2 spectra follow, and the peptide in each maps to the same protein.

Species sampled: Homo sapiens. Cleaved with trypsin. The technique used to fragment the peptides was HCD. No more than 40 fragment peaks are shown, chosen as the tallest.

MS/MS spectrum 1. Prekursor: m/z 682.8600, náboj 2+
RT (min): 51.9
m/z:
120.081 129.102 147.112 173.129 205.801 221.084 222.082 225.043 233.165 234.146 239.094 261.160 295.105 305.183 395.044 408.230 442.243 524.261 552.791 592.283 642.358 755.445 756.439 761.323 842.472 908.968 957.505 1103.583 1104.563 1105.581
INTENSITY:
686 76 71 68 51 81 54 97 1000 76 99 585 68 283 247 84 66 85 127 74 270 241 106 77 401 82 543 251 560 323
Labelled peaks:
| m/z | ion |
|---|---|
| 147.112 | y1 |
| 234.146 | y2 |
| 305.183 | y3 |
| 442.243 | y4 |
| 642.358 | y6 |
| 755.445 | y7 |
| 842.472 | y8 |
| 957.505 | y9 |
| 1104.563 | y10 |
| 552.791 | y10^2 |
| 261.160 | b2 |
| 408.230 | b3 |
| 129.102 | y1-18 |
| 592.283 | b5-18 |
| 233.165 | a2 |
| 120.081 | imm(F) |
Plausible peptides: {"IFFN[+0.9840]SLSLHASK": "highly likely, 90%"}

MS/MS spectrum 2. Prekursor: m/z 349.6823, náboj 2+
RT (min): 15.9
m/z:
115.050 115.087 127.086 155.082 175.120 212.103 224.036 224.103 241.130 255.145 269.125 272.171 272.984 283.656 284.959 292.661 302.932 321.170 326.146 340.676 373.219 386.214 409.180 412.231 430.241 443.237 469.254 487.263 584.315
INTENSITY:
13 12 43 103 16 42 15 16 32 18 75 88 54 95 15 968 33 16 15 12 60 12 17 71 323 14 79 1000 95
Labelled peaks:
| m/z | ion |
|---|---|
| 175.120 | y1 |
| 272.171 | y2 |
| 373.219 | y3 |
| 430.241 | y4 |
| 487.263 | y5 |
| 584.315 | y6 |
| 292.661 | y6^2 |
| 321.170 | y7^2 |
| 115.050 | b2 |
| 212.103 | b3 |
| 269.125 | b4 |
| 326.146 | b5 |
| 255.145 | y2-17 |
| 412.231 | y4-18 |
| 469.254 | y5-18 |
| 283.656 | y6-18^2 |
| 409.180 | b6-18 |
| 241.130 | a4 |
| 340.676 | precursor-18^2 |
| 127.086 | internal-GP-28 |
| 155.082 | internal-GP |
Plausible peptides: {"GGPGGTPR": "almost certain, 99%"}

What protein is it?
Conserved oligomeric Golgi complex subunit 6 (COG6, Q9Y2V7).

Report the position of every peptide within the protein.
GGPGGTPR (288-295), IFFNSLSLHASK (413-424).

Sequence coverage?
The sequence coverage is 20 of 657 residues, equal to 3%.